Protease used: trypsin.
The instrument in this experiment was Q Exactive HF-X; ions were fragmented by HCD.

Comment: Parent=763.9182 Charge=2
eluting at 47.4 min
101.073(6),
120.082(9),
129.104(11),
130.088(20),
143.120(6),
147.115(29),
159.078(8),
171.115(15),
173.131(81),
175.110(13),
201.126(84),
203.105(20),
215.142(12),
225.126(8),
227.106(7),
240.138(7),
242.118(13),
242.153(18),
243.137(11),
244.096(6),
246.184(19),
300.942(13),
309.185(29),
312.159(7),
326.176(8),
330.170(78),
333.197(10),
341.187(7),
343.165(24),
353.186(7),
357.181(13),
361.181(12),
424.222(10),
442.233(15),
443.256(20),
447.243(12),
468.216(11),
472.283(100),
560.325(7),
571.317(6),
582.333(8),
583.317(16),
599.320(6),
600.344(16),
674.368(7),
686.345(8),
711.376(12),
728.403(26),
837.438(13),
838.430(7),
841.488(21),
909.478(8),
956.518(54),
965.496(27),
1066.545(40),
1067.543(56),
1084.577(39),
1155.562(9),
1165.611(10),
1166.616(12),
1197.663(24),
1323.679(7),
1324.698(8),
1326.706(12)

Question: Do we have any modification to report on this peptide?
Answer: Modifications to report: none.

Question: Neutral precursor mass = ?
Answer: 1525.822 Da; that is (m/z − 1.00728) times 2.

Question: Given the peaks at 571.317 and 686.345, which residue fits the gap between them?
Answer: The residue matching the gap of 115.028 is aspartate (D), residue mass 115.027.

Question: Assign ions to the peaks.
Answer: y4 472.283, b2 201.126, a2 173.131, b3 330.170, y9-NH3 1067.543, y8 956.518, y9 1084.577, y1 147.115, y6 728.403, y10 1197.663, y7 841.488, y1-NH3 130.088, b4 443.256, y2 246.184, internal LQ 242.153, y5-NH3 583.317, y5 600.344, internal LQD 357.181, y6-NH3 711.376, y11 1326.706, internal LE-CO 215.142, y1-H2O 129.104, internal LE 243.137, internal PEV 326.176, y5-H2O 582.333, b6 686.345, internal LE-H2O 225.126, b8-H2O 909.478, b3-H2O 312.159, internal PE 227.106, b5 571.317, internal QD 244.096, immonium Q 101.073

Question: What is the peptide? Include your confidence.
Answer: SLELQDLQQPEVK, probability 99%

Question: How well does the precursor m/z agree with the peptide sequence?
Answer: Referenced to the computed m/z of 763.9067, the error is +15.1 ppm.

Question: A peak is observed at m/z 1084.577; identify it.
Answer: m/z 1084.577 corresponds to y9, i.e. the last 9 residues (QDLQQPEVK), charge 1+.

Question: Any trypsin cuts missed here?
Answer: The peptide contains none.